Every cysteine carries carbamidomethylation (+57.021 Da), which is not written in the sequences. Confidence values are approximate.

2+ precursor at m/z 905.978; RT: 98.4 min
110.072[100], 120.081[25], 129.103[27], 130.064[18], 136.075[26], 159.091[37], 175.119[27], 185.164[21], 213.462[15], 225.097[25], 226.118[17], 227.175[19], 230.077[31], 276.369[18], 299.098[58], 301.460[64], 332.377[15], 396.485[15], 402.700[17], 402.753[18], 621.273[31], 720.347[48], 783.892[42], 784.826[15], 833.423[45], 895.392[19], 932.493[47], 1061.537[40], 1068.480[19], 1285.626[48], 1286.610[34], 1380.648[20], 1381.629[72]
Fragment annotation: 175.119 y1 +R | 621.273 y6 | 720.347 y7 +V | 833.423 y8 +I | 932.493 y9 +V | 1061.537 y10 +E | 1285.626 y12 +SH | 227.175 b2 +LL | 783.892 y15-H2O++ | 225.097 int(SH) | 110.072 immonium H
Best hit: LLEGLSHEVIVSAACGR
Assignment confidence: firm, 99%
Theoretical neutral mass: 1809.9407 Da; Share of listed intensity explained: 44%; Cleavages seen: 8 of 16; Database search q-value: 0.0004; Order taken from the database: E3-L5, S6-H7, S12-G16

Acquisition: The sample comes from Sus scrofa domesticus. Digest: trypsin. Fragmentation by HCD; spectra measured on Q Exactive HF.